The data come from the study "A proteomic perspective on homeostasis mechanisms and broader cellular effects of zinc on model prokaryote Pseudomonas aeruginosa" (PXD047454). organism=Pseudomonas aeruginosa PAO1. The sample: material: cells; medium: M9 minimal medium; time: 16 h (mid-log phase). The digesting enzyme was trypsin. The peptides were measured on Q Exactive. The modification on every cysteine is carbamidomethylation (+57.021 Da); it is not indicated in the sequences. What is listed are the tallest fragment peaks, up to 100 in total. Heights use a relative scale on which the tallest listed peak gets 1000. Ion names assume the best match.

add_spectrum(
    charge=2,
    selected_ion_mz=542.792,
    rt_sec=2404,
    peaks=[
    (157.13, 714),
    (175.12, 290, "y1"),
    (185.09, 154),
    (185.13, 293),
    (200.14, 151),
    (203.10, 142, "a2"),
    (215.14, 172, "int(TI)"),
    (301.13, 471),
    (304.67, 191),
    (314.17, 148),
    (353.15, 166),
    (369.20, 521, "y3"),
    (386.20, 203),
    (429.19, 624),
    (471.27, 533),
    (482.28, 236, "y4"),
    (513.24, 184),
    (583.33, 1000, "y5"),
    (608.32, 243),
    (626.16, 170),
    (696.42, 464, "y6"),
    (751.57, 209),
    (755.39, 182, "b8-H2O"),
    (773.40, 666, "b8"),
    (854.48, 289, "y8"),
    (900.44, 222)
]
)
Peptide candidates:
1. ETGTITLGHR [99%]
PTMs: none | Calculated monoisotopic mass: 1083.5673 Da | Explained intensity: 46% | Bonds covered: 7 of 9 | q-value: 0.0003 | From protein: L-glutamate/L-aspartate-binding protein (PA1342, Q9I402) | Measured neutral mass: 1083.569 Da | Order not fixed by the main ion series: E1-T2, G3-T4